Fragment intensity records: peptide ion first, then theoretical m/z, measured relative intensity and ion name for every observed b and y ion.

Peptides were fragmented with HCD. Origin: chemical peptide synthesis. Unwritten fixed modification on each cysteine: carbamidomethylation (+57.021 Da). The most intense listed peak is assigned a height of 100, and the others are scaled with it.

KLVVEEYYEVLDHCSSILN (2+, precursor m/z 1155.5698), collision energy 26
m/z 246.145 (I 7) (y_2); m/z 341.255 (I 11) (b_3); m/z 440.323 (I 11) (b_4); m/z 569.366 (I 7) (b_5); m/z 698.408 (I 11) (b_6); m/z 830.383 (I 11) (y_7); m/z 861.472 (I 11) (b_7); m/z 889.427 (I 7) (b_14++); m/z 932.943 (I 15) (b_15++); m/z 945.409 (I 11) (y_8);
m/z 976.459 (I 26) (b_16++); m/z 1033.001 (I 52) (b_17++); m/z 1058.494 (I 11) (y_9); m/z 1089.543 (I 100) (b_18++); m/z 1153.578 (I 7) (b_9); m/z 1157.562 (I 4) (y_10); m/z 1252.646 (I 11) (b_10); m/z 1365.730 (I 4) (b_11)

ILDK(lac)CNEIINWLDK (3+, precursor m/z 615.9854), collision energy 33
m/z 147.113 (I 28) (y_1); m/z 227.175 (I 34) (b_2); m/z 262.140 (I 24) (y_2); m/z 342.202 (I 10) (b_3); m/z 375.224 (I 24) (y_3); m/z 542.318 (I 17) (b_4); m/z 561.303 (I 28) (y_4); m/z 675.346 (I 48) (y_5); m/z 788.430 (I 100) (y_6); m/z 901.514 (I 31) (y_7)

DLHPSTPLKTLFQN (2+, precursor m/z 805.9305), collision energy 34
m/z 133.061 (I 9) (y_1); m/z 229.118 (I 9) (b_2); m/z 261.119 (I 8) (y_2); m/z 366.177 (I 100) (b_3); m/z 408.188 (I 4) (y_3); m/z 463.230 (I 2) (b_4); m/z 521.272 (I 1) (y_4); m/z 545.798 (I 4) (b_10++); m/z 550.262 (I 3) (b_5); m/z 602.340 (I 2) (b_11++);
m/z 623.346 (I 2) (y_11++); m/z 651.310 (I 10) (b_6); m/z 691.875 (I 6) (y_12++); m/z 739.904 (I 2) (b_13++); m/z 748.417 (I 2) (y_13++); m/z 750.414 (I 4) (y_6); m/z 861.446 (I 8) (b_8); m/z 960.551 (I 7) (y_8); m/z 989.541 (I 4) (b_9); m/z 1061.599 (I 1) (y_9);
m/z 1148.631 (I 2) (y_10); m/z 1203.673 (I 2) (b_11); m/z 1245.684 (I 17) (y_11)

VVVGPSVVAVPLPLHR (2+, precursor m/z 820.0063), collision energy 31
m/z 175.119 (I 6) (y_1); m/z 199.144 (I 24) (b_2); m/z 298.213 (I 4) (b_3); m/z 312.178 (I 2) (y_2); m/z 355.234 (I 7) (b_4); m/z 522.315 (I 15) (y_4); m/z 539.319 (I 10) (b_6); m/z 635.399 (I 2) (y_5); m/z 638.387 (I 7) (b_7); m/z 642.893 (I 7) (y_12++);
m/z 671.404 (I 9) (y_13++); m/z 720.938 (I 9) (y_14++); m/z 732.452 (I 100) (y_6); m/z 737.456 (I 3) (b_8); m/z 808.493 (I 7) (b_9); m/z 831.520 (I 27) (y_7); m/z 902.557 (I 48) (y_8); m/z 907.561 (I 2) (b_10); m/z 1001.625 (I 50) (y_9); m/z 1100.694 (I 8) (y_10);
m/z 1187.726 (I 5) (y_11); m/z 1284.779 (I 15) (y_12); m/z 1341.800 (I 16) (y_13); m/z 1440.869 (I 5) (y_14)

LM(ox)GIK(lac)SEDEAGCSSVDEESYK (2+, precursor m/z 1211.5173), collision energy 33
m/z 147.113 (I 19) (y_1); m/z 261.127 (I 48) (b_2); m/z 318.148 (I 100) (b_3); m/z 397.208 (I 42) (y_3); m/z 770.320 (I 28) (y_6)